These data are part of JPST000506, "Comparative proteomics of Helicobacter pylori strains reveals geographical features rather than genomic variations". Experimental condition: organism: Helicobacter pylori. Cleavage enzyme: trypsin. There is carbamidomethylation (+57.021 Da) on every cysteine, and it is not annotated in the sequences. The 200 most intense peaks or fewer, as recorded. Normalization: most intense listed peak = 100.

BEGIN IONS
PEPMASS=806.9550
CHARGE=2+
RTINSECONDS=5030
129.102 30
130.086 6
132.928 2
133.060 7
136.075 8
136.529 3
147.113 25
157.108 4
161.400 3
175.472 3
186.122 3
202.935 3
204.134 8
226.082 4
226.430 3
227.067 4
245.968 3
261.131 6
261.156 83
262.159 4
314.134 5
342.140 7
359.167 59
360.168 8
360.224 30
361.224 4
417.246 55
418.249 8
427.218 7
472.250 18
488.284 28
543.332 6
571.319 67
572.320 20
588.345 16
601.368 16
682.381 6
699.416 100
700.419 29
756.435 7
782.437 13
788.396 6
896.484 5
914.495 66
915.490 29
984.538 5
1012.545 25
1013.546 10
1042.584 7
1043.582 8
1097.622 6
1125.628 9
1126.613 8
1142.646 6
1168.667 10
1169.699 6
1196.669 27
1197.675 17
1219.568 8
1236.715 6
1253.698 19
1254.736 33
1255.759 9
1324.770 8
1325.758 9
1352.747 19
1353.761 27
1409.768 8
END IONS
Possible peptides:
1. RSDIVKPSELAGVGGK 0.99
Chemical formula: C69H121N21O23; Precursor mass error: +0.6 ppm; Share of listed intensity explained: 82%; Protein: Bifunctional DNA-directed RNA polymerase subunit beta-beta' (rpoBC, O25806); Protein positions: 2389-2404; Protein's organism: Helicobacter pylori
Peak assignments:
| m/z | ion |
|---|---|
| 147.113 | y1 |
| 204.134 | y2 |
| 261.156 | y3 |
| 360.224 | y4 |
| 417.246 | y5 |
| 488.284 | y6 |
| 601.368 | y7 |
| 914.495 | y10 |
| 1042.584 | y11 |
| 1254.736 | y13 |
| 359.167 | b3 |
| 472.250 | b4 |
| 571.319 | b5 |
| 699.416 | b6 |
| 1012.545 | b9 |
| 1125.628 | b10 |
| 1196.669 | b11 |
| 1253.698 | b12 |
| 1352.747 | b13 |
| 1409.768 | b14 |
| 129.102 | y1-H2O |
| 130.086 | y1-NH3 |
| 186.122 | y2-H2O |
| 896.484 | y10-H2O |
| 342.140 | b3-NH3 |
| 682.381 | b6-NH3 |
| 1168.667 | a11 |
| 314.134 | int PSE |
| 427.218 | int PSEL |
| 262.159 | y3 isotope |
| 360.168 | b3 isotope |
| 361.224 | y4 isotope |
| 418.249 | y5 isotope |
| 572.320 | b5 isotope |
| 700.419 | b6 isotope |
| 1013.546 | b9 isotope |
| 1043.582 | y11 isotope |
| 1197.675 | b11 isotope |
| 1353.761 | b13 isotope |